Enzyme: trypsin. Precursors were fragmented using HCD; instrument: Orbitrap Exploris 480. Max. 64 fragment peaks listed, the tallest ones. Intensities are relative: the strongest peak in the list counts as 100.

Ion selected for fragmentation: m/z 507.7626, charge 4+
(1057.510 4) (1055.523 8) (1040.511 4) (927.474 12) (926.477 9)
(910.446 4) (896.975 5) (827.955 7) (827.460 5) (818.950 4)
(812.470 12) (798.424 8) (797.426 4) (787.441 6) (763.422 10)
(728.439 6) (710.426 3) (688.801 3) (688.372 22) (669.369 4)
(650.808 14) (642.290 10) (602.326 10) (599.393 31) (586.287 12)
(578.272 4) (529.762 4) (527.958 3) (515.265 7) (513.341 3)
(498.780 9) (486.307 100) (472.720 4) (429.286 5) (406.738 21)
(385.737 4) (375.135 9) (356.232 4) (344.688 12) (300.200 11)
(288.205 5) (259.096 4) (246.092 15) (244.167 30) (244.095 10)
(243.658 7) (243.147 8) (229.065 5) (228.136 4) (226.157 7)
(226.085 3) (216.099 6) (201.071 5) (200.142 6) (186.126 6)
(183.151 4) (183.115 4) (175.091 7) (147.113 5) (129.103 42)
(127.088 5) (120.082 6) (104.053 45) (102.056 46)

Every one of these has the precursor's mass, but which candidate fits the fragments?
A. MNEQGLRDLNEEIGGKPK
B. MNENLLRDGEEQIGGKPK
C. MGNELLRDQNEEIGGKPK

A, namely MNEQGLRDLNEEIGGKPK. Matches among the b and y ions: 16 for A, 10 for B and 11 for C.

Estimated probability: 99%
Marked peaks:
102.06 imm. E
104.05 imm. M
129.10 y1-H2O
147.11 y1
186.13 internal GK
200.14 internal LN-CO
216.10 internal NE-CO
226.09 internal NE-H2O
226.16 y2-H2O
228.14 internal LN
229.07 b2-NH3
243.15 internal GGK
243.66 y5²⁺
244.10 internal NE
244.17 y2
246.09 b2
259.10 internal EE
300.20 y6²⁺
356.23 internal IGGK
375.14 b3
429.29 y4
472.72 b8²⁺
486.31 y5
586.29 b10²⁺
599.39 y6
642.29 b11-NH3²⁺
650.81 b11²⁺
669.37 y12-H2O²⁺
710.43 y7-H2O
728.44 y7
763.42 y14²⁺
818.95 y15-NH3²⁺
827.46 y15²⁺
827.96 y15²⁺ 13C
1057.51 b9